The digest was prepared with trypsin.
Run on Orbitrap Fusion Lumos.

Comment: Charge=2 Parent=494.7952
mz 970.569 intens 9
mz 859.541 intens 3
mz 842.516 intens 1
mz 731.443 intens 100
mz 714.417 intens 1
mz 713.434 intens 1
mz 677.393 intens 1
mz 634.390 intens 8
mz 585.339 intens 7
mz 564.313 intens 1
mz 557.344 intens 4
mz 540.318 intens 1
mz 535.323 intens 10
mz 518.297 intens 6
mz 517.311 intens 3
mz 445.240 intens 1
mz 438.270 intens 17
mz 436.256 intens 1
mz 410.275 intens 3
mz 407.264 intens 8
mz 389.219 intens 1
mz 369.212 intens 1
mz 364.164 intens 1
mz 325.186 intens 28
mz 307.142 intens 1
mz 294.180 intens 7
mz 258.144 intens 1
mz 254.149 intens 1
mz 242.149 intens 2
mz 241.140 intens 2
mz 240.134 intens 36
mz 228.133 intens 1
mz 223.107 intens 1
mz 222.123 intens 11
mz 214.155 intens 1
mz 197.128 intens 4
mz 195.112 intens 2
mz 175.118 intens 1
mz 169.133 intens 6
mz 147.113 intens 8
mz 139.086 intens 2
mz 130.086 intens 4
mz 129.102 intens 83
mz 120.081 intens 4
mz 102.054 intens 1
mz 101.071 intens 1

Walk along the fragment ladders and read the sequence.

With m/z 494.7952 and charge 2+, the precursor has a neutral mass of 987.576 Da.

Reading the y ions from the C-terminus, with water plus a proton (19.018) as the start:
y1 147.113: +128.095 = K
y2 294.180: +147.067 = F
y3 407.264: +113.084 = L/I
y4 535.323: +128.059 = Q
y5 634.390: +99.067 = V
y6 731.443: +97.053 = P
y7 859.541: +128.098 = K
Subtracting the last y ion from MH+: 129.04 = E

Match = EKPVQLFK, mass (calc.) = 987.575 Da. The ladders do not distinguish L from I.

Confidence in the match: very high
Peaks accounted for:
147.113	y1 +K
294.180	y2 +F
407.264	y3 +L
535.323	y4 +Q
634.390	y5 +V
731.443	y6 +P
859.541	y7 +K
258.144	b2 +EK
129.102	y1-H2O
130.086	y1-NH3
517.311	y4-H2O
518.297	y4-NH3
714.417	y6-NH3
842.516	y7-NH3
240.134	b2-H2O
436.256	b4-H2O
564.313	b5-H2O
677.393	b6-H2O
102.054	a1
169.133	internal PV-CO
197.128	internal PV
214.155	internal QL-CO
228.133	internal VQ
242.149	internal QL
325.186	internal PVQ
389.219	internal QLF
438.270	internal PVQL
585.339	internal PVQLF
101.071	Imm-Q
120.081	Imm-F